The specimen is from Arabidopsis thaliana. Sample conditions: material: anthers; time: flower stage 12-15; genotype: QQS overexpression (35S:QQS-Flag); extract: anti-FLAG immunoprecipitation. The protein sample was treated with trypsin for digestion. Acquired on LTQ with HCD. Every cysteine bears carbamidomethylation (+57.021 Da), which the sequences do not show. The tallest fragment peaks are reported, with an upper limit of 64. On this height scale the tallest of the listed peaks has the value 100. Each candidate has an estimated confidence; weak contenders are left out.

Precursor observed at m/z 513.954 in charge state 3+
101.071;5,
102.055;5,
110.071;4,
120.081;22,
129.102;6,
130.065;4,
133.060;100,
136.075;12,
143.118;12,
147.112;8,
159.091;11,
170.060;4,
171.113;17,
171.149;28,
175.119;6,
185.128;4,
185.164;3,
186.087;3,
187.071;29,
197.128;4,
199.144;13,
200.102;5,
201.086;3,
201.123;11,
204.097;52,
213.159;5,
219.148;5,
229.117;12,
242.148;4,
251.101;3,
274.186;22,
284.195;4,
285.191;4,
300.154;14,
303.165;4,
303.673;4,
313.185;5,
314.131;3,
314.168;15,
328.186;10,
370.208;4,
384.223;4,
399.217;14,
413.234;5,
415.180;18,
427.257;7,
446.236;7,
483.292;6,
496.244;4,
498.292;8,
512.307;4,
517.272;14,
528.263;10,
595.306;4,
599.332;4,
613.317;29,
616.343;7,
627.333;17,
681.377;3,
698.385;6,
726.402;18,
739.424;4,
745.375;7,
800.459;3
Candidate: VAAAGIIAQEVAGDVR, probability 0.99
Calculated mass: 1538.8417 Da; Matched intensity: 18%; Bonds covered: 11 of 15; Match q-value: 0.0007; Protein match: Elongation factor 2 (LOS1, Q9ASR1); Organism: Arabidopsis thaliana; Peptide ends: one end was not made by the enzyme; Residues the ladder does not order: V1-A2, I7-Q9, G13-D14
Annotation: imm Q (101.071), imm E (102.055), a2 (143.118), b2 (171.113), y1 (175.119), b3 (242.148), y2 (274.186), a4 (285.191), b4 (313.185), b5 (370.208), y4 (446.236), b6 (483.292), y5 (517.272), y6 (616.343), y7 (745.375)